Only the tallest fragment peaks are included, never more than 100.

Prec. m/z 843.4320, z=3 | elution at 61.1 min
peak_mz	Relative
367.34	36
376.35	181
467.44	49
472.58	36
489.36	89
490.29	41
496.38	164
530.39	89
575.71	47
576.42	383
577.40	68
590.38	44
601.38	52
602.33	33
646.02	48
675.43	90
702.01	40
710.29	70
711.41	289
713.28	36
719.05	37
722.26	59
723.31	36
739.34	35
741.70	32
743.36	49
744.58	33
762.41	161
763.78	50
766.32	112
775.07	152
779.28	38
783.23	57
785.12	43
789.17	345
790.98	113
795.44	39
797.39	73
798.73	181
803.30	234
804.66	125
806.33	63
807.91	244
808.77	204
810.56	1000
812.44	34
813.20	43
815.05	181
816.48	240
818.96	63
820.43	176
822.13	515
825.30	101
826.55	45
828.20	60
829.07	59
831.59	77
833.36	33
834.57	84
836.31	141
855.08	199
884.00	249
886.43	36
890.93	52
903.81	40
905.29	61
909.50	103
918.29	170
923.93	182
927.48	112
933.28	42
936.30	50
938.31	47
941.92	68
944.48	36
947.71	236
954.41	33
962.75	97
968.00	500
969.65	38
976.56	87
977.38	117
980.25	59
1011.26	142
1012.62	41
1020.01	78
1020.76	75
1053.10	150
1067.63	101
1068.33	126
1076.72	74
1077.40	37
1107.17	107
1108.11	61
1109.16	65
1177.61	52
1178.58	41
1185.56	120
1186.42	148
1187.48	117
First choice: (tmt)-HEPENPPPYEEAM(ox)SVSLK(tmt) [0.99]
Monoisotopic mass: 2527.2670 Da
Intensity explained: 33%
Cleavages seen: 11 of 17
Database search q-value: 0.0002
Observed mass: 2527.274 Da
Stretches of unproven order: P3-N5, P7-E11
Peak assignments: 376.35 -> y1, 489.36 -> y2, 576.42 -> y3, 675.43 -> y4, 762.41 -> y5, 909.50 -> y6, 798.73 -> y12^2, 367.34 -> b1, 496.38 -> b2, 836.31 -> b5, 775.07 -> b11^2, 810.56 -> b12^2, 884.00 -> b13^2, 927.48 -> b14^2, 977.38 -> b15^2, 968.00 -> b15-H2O^2 or y15^2, 577.40 -> y3 isotope

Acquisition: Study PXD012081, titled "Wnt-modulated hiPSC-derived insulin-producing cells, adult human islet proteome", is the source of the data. Sample origin: Homo sapiens. Sample conditions: run type: fraction series; material: hiPSC-derived pancreatic endocrine cells and adult pancreatic islets (mixed in TMT pool); extract: basic pH reversed-phase peptide fraction. The enzyme used for digestion was trypsin. Instrument and fragmentation method: Orbitrap Fusion, CID. Low-resolution MS/MS; allow 0.5 m/z on fragment masses.